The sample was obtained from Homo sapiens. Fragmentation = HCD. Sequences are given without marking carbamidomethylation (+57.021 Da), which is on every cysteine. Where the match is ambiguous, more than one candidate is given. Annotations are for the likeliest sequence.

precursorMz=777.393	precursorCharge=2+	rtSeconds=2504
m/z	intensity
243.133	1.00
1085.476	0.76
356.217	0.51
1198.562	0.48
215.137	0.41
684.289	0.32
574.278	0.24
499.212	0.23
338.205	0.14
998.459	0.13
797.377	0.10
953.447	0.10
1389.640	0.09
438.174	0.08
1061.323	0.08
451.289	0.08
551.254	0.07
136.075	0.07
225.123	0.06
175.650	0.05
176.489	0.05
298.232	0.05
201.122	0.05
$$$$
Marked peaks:
- 499.212: y4
- 684.289: y6
- 797.377: y7
- 998.459: y9
- 1085.476: y10
- 1198.562: y11
- 243.133: b2
- 356.217: b3
- 225.123: b2-H2O
- 338.205: b3-H2O
- 451.289: b4-H2O
- 215.137: a2
- 201.122: int. LS
- 438.174: int. GQHD
Candidate peptides: {"ELILSSNIGQHDLD": "99%"}
PTMs: none
Molecular formula: C66H108N18O25
Calculated mass: 1552.7733 Da
Explained intensity: 85%
Bonds covered: 7 of 13
Protein: Translation initiation factor IF-3, mitochondrial (MTIF3, Q9H2K0)
Position in protein: 160-173
Protein's organism: Homo sapiens
Neutral mass: 1552.771 Da